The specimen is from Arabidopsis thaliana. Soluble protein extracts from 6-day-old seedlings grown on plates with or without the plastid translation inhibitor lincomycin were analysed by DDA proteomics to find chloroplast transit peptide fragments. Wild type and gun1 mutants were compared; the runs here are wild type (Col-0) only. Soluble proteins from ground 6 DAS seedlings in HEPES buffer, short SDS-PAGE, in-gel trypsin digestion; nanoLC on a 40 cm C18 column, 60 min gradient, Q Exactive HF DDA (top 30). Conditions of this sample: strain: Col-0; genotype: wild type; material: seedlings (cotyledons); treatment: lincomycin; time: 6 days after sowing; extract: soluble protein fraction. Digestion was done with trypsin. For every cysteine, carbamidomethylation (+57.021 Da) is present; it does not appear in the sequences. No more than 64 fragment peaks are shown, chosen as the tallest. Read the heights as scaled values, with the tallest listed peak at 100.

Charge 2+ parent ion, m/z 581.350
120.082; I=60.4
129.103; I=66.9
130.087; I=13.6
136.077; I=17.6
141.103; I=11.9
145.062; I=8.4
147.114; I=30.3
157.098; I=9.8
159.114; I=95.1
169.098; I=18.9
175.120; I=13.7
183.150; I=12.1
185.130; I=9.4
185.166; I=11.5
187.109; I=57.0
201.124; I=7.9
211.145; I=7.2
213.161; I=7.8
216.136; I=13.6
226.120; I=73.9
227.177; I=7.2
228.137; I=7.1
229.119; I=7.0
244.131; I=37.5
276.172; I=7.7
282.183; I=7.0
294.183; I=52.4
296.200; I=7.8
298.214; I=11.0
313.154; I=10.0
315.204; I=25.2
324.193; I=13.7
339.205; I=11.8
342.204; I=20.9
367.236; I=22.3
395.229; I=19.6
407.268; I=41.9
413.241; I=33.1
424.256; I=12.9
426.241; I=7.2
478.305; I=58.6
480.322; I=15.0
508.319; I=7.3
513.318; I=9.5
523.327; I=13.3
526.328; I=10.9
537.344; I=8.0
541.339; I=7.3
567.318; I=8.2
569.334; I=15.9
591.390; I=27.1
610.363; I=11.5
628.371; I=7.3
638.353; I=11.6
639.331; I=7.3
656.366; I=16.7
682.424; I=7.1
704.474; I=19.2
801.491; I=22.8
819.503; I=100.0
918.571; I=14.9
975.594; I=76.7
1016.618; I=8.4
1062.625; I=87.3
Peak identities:
  120.082 Imm-F
  129.103 y1-H2O
  130.087 y1-NH3
  145.062 internal SG
  147.114 y1
  157.098 internal GV
  159.114 a2
  169.098 b2-H2O
  185.130 internal LA
  187.109 b2
  201.124 internal S[Formyl]L-CO
  216.136 a3
  226.120 b3-H2O
  227.177 internal LL
  229.119 internal S[Formyl]L
  244.131 b3
  276.172 y2-H2O
  294.183 y2
  296.200 y5 2+
  298.214 internal LLA
  324.193 internal S[Formyl]LL-H2O
  342.204 internal S[Formyl]LL
  407.268 y3
  413.241 internal S[Formyl]LLA
  478.305 y4
  591.390 y5
  704.474 y6
  801.491 y7-H2O
  819.503 y7
  918.571 y8
  975.594 y9
  1062.625 y10
Peptide: VSGVS[Formyl]LLALFK
ID confidence: 90%
Other contenders: none found
Modified residues: formylation on S5 | Chemical formula: C55H92N12O15 | Monoisotopic mass: 1160.6805 Da | Bond coverage: 10 of 10 | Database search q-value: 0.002 | Stretches of unproven order: none